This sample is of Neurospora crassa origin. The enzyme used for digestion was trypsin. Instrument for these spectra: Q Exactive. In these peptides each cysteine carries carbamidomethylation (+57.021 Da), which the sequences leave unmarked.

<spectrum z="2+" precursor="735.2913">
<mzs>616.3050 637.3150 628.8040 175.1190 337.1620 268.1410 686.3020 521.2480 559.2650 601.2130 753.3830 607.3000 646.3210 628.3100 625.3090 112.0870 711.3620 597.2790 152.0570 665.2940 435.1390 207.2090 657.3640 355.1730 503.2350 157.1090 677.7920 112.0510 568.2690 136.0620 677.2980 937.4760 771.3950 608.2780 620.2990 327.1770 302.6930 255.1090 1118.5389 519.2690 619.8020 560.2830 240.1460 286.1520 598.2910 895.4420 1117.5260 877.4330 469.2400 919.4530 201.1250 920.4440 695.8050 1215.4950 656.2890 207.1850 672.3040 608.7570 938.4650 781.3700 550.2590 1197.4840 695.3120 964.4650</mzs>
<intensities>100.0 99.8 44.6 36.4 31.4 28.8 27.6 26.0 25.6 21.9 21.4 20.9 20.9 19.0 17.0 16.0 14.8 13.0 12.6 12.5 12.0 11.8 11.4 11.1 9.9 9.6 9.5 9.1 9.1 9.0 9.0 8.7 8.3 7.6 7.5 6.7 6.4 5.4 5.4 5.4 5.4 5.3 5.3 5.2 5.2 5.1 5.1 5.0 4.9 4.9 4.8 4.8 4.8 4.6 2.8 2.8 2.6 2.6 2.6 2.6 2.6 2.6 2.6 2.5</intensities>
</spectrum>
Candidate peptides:
1) (-17.03)-QRS(+79.97)PS(+79.97)PPRMDR 90%
Formula: C53H90N20O23P2S | Calculated mass: 1468.5684 Da | Precursor mass error: -0.2 ppm | Bonds covered: 4 of 10 | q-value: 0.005 | Protein's organism: Neurospora crassa | Measured neutral mass: 1468.568 Da | Stretches of unproven order: Q1-R2, P4-S5, P6-D10
Peak assignments: 112.0870 (immonium R-NH3) | 157.1090 (y1-H2O+) | 175.1190 (y1+) | 240.1460 (a2+) | 268.1410 (b2+) | 337.1620 (b3-H3PO4+) | 435.1390 (b3+) | 469.2400 (y8-H3PO4++) | 597.2790 (internal-PPRMD) | 601.2130 (b5-H3PO4+) | 686.3020 (prec-H3PO4++) | 753.3830 (y6-H2O+) | 771.3950 (y6+) | 937.4760 (y8-H3PO4+) | 1197.4840 (b10-H3PO4+)